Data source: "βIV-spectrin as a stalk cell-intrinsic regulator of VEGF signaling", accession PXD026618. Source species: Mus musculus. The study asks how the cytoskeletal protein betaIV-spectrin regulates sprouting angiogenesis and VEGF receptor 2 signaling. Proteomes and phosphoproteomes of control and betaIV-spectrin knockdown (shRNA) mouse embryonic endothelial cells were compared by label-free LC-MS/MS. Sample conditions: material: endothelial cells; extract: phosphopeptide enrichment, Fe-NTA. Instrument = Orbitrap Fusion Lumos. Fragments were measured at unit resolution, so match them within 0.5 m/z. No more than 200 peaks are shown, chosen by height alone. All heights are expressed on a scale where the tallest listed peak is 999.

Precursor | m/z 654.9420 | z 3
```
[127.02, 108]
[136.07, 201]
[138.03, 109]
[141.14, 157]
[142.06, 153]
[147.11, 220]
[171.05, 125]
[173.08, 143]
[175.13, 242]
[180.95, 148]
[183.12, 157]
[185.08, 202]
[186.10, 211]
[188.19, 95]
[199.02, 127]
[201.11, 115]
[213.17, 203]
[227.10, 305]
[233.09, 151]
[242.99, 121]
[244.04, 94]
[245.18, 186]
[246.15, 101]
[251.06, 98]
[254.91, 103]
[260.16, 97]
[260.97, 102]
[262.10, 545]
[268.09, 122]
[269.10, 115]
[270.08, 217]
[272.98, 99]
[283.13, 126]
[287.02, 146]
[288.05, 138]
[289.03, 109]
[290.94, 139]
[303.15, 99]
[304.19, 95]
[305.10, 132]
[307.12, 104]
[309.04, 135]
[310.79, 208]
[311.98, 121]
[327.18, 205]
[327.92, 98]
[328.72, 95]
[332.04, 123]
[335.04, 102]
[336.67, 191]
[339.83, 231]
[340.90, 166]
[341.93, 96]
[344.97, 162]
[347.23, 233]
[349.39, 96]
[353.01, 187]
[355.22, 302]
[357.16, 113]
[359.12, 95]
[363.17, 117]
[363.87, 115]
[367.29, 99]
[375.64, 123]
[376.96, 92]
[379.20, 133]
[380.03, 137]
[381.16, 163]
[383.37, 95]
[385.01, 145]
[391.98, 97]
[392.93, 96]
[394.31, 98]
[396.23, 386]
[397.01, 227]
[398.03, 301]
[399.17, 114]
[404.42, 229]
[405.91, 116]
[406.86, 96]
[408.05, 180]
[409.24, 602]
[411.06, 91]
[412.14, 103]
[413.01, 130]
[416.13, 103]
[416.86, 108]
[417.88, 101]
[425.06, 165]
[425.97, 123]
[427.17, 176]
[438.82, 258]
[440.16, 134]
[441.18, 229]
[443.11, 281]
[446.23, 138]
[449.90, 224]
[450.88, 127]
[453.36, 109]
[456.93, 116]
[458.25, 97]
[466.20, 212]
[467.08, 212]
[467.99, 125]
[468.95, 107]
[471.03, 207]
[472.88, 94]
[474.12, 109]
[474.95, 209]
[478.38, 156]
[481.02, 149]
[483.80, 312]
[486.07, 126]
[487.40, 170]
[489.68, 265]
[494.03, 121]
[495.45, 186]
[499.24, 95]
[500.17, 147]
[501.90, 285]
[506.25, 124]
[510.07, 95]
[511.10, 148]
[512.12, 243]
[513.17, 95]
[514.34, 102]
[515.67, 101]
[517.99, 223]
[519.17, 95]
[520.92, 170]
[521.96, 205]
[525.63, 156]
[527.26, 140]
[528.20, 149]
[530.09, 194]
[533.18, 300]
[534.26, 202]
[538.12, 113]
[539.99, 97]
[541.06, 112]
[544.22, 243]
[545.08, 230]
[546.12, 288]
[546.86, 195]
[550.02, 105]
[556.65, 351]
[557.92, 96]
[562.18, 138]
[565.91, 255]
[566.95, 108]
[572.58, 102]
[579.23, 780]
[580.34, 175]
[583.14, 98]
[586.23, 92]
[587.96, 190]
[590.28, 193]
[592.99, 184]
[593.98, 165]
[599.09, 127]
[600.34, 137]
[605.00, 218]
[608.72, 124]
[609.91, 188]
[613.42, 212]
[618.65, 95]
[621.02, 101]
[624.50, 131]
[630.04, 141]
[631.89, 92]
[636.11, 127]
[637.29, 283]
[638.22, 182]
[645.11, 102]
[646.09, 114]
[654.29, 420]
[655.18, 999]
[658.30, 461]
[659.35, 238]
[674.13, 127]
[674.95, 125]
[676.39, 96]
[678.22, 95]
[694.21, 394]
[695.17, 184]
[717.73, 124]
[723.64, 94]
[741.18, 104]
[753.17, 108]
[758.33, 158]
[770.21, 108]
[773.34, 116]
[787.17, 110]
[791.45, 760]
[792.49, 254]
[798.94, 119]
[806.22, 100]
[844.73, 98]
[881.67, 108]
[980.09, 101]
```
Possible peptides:
- AS(+79.97)QEFLEDGDPDGLFSR (99%)
Molecular formula: C81H120N21O34P
Calculated mass: 1961.8044 Da
Precursor error: -0.1 ppm
Intensity explained: 16%
Protein match: Zinc finger CCCH-type antiviral protein 1 (Zc3hav1, Q3UPF5)
Position in protein: 323-339
Precursor neutral mass: 1961.804 Da
Order not fixed by the main ion series: A1-D10, G13-L14
Peak assignments: [(175.13, "y1+"), (262.10, "y2+"), (396.23, "y7++"), (398.03, "b4-H3PO4+"), (399.17, "b4-H3PO4+ isotope"), (409.24, "y3+"), (579.23, "y5+"), (580.34, "y5+ isotope"), (658.30, "b6-H3PO4+"), (659.35, "b6-H3PO4+ isotope"), (694.21, "y6+"), (695.17, "y6+ isotope"), (791.45, "y7+"), (792.49, "y7+ isotope")]